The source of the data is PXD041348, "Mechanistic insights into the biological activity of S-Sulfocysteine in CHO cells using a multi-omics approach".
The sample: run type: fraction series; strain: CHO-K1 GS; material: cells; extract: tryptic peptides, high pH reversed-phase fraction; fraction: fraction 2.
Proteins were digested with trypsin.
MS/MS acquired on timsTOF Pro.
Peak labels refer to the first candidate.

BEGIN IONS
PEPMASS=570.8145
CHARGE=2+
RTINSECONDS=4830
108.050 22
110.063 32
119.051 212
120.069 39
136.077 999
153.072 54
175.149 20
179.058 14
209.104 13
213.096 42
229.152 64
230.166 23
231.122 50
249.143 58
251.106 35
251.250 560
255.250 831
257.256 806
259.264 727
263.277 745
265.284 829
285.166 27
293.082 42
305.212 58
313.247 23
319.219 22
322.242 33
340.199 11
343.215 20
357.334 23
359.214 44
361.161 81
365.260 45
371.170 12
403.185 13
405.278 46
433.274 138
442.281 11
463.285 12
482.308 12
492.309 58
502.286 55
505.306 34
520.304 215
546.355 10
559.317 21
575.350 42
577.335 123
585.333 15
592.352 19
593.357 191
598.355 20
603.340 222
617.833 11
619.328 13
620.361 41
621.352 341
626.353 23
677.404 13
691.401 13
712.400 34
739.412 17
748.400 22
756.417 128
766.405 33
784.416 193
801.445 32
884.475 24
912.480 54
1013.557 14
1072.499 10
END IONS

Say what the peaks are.
136.08 (imm Y) | 229.15 (y2) | 305.21 (whole tag) | 405.28 (a1) | 433.27 (b1) | 492.31 (a2) | 520.30 (b2) | 593.36 (a3) | 603.34 (b3-H2O) | 621.35 (b3) | 756.42 (a4) | 766.41 (b4-H2O) | 784.42 (b4) | 884.48 (a5) | 912.48 (b5)

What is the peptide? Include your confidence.
[TMTpro]-QSTYQPL - 0.90